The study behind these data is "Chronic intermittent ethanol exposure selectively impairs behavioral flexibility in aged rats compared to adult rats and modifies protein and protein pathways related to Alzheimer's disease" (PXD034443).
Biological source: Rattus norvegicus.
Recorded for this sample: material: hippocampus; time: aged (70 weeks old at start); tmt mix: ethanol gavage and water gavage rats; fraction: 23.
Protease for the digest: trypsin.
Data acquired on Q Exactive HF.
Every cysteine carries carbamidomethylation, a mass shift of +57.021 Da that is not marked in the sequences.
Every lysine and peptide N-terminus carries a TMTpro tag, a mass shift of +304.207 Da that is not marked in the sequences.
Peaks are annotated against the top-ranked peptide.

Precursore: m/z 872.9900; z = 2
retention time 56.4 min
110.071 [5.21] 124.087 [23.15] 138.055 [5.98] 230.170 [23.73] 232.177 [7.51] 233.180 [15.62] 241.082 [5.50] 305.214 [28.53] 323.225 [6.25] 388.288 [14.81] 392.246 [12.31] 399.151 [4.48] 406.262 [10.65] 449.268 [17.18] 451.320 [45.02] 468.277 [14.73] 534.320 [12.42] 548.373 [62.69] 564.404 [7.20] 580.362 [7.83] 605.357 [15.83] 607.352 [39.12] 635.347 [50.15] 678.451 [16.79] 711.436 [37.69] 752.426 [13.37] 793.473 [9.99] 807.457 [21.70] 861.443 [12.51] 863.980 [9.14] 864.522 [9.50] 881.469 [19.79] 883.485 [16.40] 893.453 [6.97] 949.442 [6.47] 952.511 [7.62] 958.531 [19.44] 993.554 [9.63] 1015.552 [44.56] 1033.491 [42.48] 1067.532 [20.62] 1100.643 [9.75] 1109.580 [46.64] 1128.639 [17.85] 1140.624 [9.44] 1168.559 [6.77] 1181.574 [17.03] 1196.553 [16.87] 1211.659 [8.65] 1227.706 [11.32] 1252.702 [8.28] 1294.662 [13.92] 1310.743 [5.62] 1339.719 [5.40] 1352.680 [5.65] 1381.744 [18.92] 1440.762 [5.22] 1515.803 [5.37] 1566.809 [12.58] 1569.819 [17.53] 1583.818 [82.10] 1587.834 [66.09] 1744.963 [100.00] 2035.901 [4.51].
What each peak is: 451.320 y1+ +K; 564.404 y2+ +L; 678.451 y3+ +N; 793.473 y4+ +D; 993.554 y6+ +EA; 1140.624 y7+ +F; 1211.659 y8+ +A; 1339.719 y9+ +Q; 406.262 b1+ +T; 534.320 b2+ +Q; 605.357 b3+ +A; 752.426 b4+ +F; 881.469 b5+ +E; 952.511 b6+ +A; 1067.532 b7+ +D; 1181.574 b8+ +N; 1294.662 b9+ +L; 863.980 prec-H2O++; 1744.963 prec+; 305.214 whole tag
Best hit: TQAFEADNLK (confident)
Elemental formula: C65[13C]14H127N15[15N]4O24
Precursor error: +0.1 ppm
Matched intensity: 30%
Protein match: Rho-associated protein kinase 1 (Rock1, Q63644)
Location: 792-801
Species: Rattus norvegicus